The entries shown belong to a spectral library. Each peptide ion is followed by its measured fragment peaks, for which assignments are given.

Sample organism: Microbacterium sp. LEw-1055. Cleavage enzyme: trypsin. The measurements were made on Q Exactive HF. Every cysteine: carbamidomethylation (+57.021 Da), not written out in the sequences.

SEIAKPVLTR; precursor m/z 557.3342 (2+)
84.08:10% imm K-NH3
86.10:70% imm L/I
110.07:16%
128.63:10%
129.10:100%
175.12:14% y1
189.09:16% a2
200.14:14% int(AK)
214.27:31%
217.08:87% b2
330.17:13% b3
585.37:94% y5
713.46:12% y6
784.50:17% y7
Match probability: 99%